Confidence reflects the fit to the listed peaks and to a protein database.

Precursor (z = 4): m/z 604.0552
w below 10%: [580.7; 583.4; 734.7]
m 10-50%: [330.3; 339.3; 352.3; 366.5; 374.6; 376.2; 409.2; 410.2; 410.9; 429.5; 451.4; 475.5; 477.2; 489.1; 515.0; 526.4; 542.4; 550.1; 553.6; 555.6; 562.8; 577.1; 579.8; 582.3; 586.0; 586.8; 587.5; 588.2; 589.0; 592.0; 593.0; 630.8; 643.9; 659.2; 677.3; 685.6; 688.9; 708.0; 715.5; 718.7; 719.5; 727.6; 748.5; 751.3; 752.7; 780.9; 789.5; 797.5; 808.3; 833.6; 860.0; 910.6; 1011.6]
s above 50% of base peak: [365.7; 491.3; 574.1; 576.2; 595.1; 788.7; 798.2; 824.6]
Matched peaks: y3 +PHR = 409.2, y7 = 808.3, y12^2+ = 718.7, y14^2+ +GT = 798.2, y15^2+ +A = 833.6, b2 +(tmtpro)-TA = 477.2, b3 +V = 576.2, b5 +TA = 748.5, b3 iso1 = 577.1
Interpretation: (tmtpro)-TAVTAAGTPC(cam)QGWAAQEPHR
Estimated probability: 0.90
Next best: -
Calculated monoisotopic mass: 2412.1929 Da
Error: -0.5 ppm
Share of listed intensity explained: 17%
Bonds covered: 7 of 19
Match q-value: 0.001
Stretches of unproven order: T1-A2, T4-A5, G7-T8, P9-W13, A14-E17, P18-R20

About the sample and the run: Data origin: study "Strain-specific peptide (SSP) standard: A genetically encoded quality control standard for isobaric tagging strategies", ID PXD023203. Sampled organism(s): Mus musculus. The sample: material: liver; mixed channels: liver from 8 mouse strains (129S1/SvImJ, A/J, C57BL/6J, CAST/EiJ, NOD/ShiLtJ, NZO/HlLtJ, PWK/PhJ, WSB/EiJ). The digest was prepared with trypsin. Data were collected with CID fragmentation on Orbitrap Eclipse. Fragment masses are of low resolution, good to about 0.5 m/z.